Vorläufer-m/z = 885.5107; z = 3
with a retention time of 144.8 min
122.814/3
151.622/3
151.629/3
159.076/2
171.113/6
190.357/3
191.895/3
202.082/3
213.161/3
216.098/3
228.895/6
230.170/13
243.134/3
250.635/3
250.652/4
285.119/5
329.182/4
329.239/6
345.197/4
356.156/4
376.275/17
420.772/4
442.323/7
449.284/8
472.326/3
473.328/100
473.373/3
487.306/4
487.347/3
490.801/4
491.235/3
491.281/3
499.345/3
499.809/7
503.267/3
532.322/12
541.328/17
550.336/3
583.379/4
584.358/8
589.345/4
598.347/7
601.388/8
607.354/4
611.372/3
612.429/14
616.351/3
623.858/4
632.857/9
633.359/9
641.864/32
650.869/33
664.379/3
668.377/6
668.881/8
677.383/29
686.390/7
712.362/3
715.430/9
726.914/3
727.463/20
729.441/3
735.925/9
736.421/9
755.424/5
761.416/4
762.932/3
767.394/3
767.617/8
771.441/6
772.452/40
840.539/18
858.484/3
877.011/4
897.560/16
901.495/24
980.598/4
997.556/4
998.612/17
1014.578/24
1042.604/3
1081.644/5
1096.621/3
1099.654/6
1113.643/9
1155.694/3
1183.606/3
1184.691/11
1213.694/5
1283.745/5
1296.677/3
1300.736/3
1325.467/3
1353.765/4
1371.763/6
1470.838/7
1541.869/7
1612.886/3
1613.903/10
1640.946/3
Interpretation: (+229.16)-VIGIDLGTTNSAVAVLEGNQPK(+229.16)
Match confidence: 99%
Modifications: a TMT 6/10/11-plex tag on the N-terminus and a TMT 6/10/11-plex tag on K22
Elemental formula: C111[13C]8H202N28[15N]2O37
Theoretical neutral mass: 2653.5056 Da
Share of listed intensity explained: 54%
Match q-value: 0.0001
Protein match: Chaperone protein DnaK (dnaK, A0A171J8M4)
Residues: 4-25
Observed mass: 2653.510 Da
Fragment assignments:
- internal-GT, 159.08
- internal-IG, 171.11
- internal-NS, 202.08
- internal-VL, 213.16
- internal-TN, 216.10
- whole tag, 230.17
- internal-LE, 243.13
- internal-SAVA, 329.18
- b1, 329.24
- y1, 376.28
- b2, 442.32
- y2, 473.33
- b3, 499.35
- y3-H2O, 583.38
- y3-NH3, 584.36
- y3, 601.39
- b4, 612.43
- y4, 715.43
- y5-NH3, 755.42
- y5, 772.45
- b6, 840.54
- b7, 897.56
- y6, 901.50
- b8-H2O, 980.60
- y7-NH3, 997.56
- b8, 998.61
- y7, 1014.58
- b9-H2O, 1081.64
- y8-NH3, 1096.62
- b9, 1099.65
- y8, 1113.64
- y9, 1184.69
- b10, 1213.69
- y10, 1283.75
- b11, 1300.74
- b12-H2O, 1353.77
- b12, 1371.76
- b13, 1470.84
- b14, 1541.87
- b15, 1640.95

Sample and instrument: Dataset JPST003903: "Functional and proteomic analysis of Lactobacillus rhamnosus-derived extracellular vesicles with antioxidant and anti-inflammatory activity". The sample analysed here came from Lacticaseibacillus rhamnosus. Experimental condition: strain: BS-Pro-8 (KCTC 15876BP); material: bacterial vesicles (extracellular vesicles and cell-derived vesicles, pooled); method: TMT 6-plex, nano-LC C18, Orbitrap Exploris 480; tmt channels: extracellular vesicles and cell-derived vesicles. Proteolytic enzyme: trypsin. Spectra were acquired by HCD fragmentation.